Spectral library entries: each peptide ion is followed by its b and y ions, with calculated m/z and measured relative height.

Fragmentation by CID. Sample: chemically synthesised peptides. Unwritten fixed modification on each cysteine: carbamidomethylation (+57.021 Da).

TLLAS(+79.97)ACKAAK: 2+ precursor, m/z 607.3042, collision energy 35
[215.1390, 360] [b2]
[218.1499, 70] [y2]
[289.1870, 80] [y3]
[324.6785, 30] [y6²⁺]
[328.2231, 230] [b3]
[399.2602, 170] [b4]
[408.1777, 110] [y7²⁺]
[417.2820, 30] [y4]
[443.6963, 80] [y8²⁺]
[498.7328, 100] [b9²⁺]
[500.2383, 1000] [y9²⁺]
[534.2514, 60] [b10²⁺]
[556.7803, 180] [y10²⁺]
[566.2585, 100] [b5]
[577.3126, 280] [y5]
[637.2957, 40] [b6]
[648.3497, 250] [y6]
[797.3263, 90] [b7]
[815.3481, 230] [y7]
[886.3853, 290] [y8]
[925.4213, 100] [b8]
[996.4584, 80] [b9]
[999.4693, 190] [y9]
[1067.4955, 220] [b10]

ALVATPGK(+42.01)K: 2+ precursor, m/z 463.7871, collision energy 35
[147.1128, 20] [y1]
[185.1284, 290] [b2]
[284.1969, 410] [b3]
[286.6738, 20] [y5²⁺]
[317.2183, 80] [y2]
[322.1923, 10] [y6²⁺]
[355.2340, 450] [b4]
[371.7265, 240] [y7²⁺]
[374.2398, 40] [y3]
[390.7343, 10] [b8²⁺]
[428.2686, 140] [y8²⁺]
[456.2816, 590] [b5]
[471.2926, 1000] [y4]
[553.3344, 30] [b6]
[572.3402, 860] [y5]
[610.3559, 310] [b7]
[643.3774, 840] [y6]
[742.4457, 500] [y7]
[780.4614, 40] [b8]